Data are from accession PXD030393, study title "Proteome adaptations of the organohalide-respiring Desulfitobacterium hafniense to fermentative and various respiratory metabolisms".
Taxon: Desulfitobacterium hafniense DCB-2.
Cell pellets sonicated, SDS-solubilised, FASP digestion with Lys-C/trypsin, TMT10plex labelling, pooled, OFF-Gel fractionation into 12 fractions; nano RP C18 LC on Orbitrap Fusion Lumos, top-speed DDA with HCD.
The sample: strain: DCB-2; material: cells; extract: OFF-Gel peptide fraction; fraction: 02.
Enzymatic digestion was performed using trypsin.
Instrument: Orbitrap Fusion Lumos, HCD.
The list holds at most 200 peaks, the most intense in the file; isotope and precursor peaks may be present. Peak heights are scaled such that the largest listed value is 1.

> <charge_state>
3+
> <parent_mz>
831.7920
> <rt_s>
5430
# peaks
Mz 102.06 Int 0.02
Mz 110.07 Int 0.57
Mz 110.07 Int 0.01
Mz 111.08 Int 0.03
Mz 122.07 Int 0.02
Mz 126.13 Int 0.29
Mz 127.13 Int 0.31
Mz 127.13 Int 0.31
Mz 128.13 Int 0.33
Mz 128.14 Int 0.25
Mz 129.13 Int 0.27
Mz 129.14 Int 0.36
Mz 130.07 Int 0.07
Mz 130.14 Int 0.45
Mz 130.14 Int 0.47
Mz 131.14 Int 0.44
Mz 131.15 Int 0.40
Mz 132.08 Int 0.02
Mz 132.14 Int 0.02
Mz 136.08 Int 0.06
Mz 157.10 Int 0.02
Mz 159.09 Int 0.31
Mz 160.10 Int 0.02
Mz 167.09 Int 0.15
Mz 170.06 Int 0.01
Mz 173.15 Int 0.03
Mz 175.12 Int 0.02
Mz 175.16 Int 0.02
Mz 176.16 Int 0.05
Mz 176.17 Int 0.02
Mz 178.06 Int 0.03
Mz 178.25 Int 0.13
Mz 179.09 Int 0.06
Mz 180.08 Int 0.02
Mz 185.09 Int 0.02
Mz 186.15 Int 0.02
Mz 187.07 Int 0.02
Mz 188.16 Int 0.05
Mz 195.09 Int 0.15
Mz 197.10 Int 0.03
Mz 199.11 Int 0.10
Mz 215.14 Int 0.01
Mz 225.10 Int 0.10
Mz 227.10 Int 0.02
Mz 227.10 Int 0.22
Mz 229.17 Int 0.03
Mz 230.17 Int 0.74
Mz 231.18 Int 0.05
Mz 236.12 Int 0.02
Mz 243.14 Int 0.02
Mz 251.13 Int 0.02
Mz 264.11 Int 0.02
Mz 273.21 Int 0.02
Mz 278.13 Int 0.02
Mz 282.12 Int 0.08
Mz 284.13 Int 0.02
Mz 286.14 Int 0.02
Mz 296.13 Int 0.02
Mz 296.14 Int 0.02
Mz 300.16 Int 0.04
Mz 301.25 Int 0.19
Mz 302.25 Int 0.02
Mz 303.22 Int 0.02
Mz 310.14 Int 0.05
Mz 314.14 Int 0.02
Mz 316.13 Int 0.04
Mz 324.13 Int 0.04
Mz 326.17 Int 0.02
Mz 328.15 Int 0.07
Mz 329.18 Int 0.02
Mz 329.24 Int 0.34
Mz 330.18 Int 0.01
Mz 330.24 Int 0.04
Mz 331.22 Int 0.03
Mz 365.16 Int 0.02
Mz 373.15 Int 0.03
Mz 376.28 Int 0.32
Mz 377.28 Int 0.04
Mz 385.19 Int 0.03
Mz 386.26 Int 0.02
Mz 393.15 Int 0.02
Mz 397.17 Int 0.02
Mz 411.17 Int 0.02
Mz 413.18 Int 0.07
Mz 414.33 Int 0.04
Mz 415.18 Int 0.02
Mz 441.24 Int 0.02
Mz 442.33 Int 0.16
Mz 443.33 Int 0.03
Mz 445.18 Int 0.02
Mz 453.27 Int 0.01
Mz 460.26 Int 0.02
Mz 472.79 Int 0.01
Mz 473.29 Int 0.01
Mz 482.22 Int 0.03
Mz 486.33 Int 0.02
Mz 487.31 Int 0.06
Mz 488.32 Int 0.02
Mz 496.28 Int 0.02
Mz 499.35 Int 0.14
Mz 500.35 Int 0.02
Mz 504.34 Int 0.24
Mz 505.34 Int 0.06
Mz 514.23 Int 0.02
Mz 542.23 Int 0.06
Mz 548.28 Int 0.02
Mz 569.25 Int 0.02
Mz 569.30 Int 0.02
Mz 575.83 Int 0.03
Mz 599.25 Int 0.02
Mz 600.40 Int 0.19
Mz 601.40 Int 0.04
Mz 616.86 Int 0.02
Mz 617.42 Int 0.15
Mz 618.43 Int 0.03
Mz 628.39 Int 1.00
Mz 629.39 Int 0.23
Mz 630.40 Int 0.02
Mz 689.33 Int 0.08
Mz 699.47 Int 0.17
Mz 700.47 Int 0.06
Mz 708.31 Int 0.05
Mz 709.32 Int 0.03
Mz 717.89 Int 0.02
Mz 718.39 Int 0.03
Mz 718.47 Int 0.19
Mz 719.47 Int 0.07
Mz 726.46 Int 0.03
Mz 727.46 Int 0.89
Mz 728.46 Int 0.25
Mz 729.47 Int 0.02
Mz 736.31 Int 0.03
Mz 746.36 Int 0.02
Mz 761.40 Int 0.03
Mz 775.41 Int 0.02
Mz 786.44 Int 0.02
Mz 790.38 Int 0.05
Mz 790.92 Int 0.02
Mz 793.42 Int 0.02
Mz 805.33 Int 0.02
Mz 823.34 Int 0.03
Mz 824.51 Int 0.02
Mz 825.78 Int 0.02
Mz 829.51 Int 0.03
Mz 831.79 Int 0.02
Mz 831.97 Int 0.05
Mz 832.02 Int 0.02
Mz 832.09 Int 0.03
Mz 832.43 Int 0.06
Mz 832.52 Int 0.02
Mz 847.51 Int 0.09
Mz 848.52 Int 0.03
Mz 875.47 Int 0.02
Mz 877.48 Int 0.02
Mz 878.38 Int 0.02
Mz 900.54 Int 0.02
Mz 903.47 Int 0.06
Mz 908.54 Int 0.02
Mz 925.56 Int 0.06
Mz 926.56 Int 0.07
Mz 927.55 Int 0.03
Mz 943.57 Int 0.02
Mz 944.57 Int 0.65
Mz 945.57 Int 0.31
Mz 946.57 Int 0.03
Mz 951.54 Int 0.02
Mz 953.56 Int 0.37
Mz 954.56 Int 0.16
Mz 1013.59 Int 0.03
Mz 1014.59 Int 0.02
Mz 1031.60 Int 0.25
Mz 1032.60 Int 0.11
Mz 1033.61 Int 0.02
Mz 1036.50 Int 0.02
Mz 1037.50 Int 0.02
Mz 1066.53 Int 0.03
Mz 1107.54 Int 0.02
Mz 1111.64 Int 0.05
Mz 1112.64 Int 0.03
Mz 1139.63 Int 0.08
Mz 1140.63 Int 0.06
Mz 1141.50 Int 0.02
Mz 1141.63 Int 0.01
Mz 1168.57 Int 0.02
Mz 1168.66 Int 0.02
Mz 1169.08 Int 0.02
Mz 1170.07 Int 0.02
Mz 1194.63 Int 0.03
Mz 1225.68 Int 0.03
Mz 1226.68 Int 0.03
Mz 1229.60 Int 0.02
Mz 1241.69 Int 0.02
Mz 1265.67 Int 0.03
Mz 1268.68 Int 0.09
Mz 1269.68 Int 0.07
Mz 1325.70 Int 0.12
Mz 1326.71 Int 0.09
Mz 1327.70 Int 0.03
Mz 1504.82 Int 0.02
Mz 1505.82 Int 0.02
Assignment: (tmt)-VIGEVPEWEGHSPETLQK(tmt) (0.99)
PTMs: a TMT 6/10/11-plex tag on the N-terminus and a TMT 6/10/11-plex tag on K18 | Chemical formula: C107[13C]8H179N25[15N]2O34 | Error: +9.0 ppm | Share of listed intensity explained: 87% | Protein match: Rifampin ADP-ribosylating transferase (Dhaf_2644, B8FW58) | Measured neutral mass: 2492.354 Da | Residues whose order the peaks leave open: none
Interpreted peaks: 102.06 [immonium E], 110.07 [immonium H], 111.08 [immonium H 13C], 126.13 [reporter], 127.13 [reporter], 127.13 [reporter], 128.13 [reporter], 128.14 [reporter], 129.13 [reporter], 129.14 [reporter], 130.14 [reporter], 130.14 [reporter], 131.14 [reporter], 131.15 [reporter], 132.14 [reporter 13C], 157.10 [internal SP-28], 159.09 [immonium W], 160.10 [immonium W 13C], 167.09 [internal GH-28], 185.09 [internal SP], 187.07 [internal GE], 195.09 [internal GH], 197.10 [internal HS-28], 199.11 [internal PE-28], 215.14 [internal TL], 225.10 [internal HS], 227.10 [internal PE], 230.17 [intact tag], 231.18 [intact tag 13C], 264.11 [internal GHS-18], 282.12 [internal GHS], 286.14 [internal GEV], 296.13 [internal SPE-18], 300.16 [internal IGE], 301.25 [a1], 302.25 [a1 13C], 310.14 [internal PET-18], 314.14 [internal SPE], 316.13 [internal EW], 324.13 [internal EGH], 326.17 [internal EVP], 328.15 [internal PET], 329.24 [b1], 330.24 [b1 13C], 373.15 [internal WEG], 376.28 [y1], 377.28 [y1 13C], 411.17 [internal EGHS], 413.18 [internal PEW], 414.33 [a2], 415.18 [internal SPET], 441.24 [internal PETL], 442.33 [b2], 443.33 [b2 13C], 445.18 [internal EWE], 472.79 [y6^2+], 473.29 [y6^2+ 13C], 486.33 [y2-18], 487.31 [y2-17], 488.32 [y2-17 13C], 499.35 [b3], 500.35 [b3 13C], 504.34 [y2], 505.34 [y2 13C], 542.23 [internal PEWE], 569.30 [internal PETLQ], 575.83 [y8-18^2+], 599.25 [internal PEWEG], 600.40 [y3-17], 601.40 [y3-17 13C], 617.42 [y3], 618.43 [y3 13C], 628.39 [b4], 629.39 [b4 13C], 630.40 [b4 13C2], 699.47 [a5], 700.47 [a5 13C], 718.47 [y4], 719.47 [y4 13C], 727.46 [b5], 728.46 [b5 13C], 729.47 [b5 13C2], 736.31 [internal PEWEGH], 775.41 [b12^2+], 824.51 [b6], 825.78 [prec-18^3+], 829.51 [y5-18], 831.79 [prec^3+], 847.51 [y5], 848.52 [y5 13C], 925.56 [a7], 926.56 [y6-18], 944.57 [y6], 945.57 [y6 13C], 946.57 [y6 13C2], 953.56 [b7], 954.56 [b7 13C], 1013.59 [y7-18], 1014.59 [y7-18 13C], 1031.60 [y7], 1032.60 [y7 13C], 1033.61 [y7 13C2], 1111.64 [a8], 1112.64 [a8 13C], 1139.63 [b8], 1140.63 [b8 13C], 1141.63 [b8 13C2], 1168.66 [y8], 1225.68 [y9], 1226.68 [y9 13C], 1268.68 [b9], 1269.68 [b9 13C], 1325.70 [b10], 1326.71 [b10 13C], 1327.70 [b10 13C2]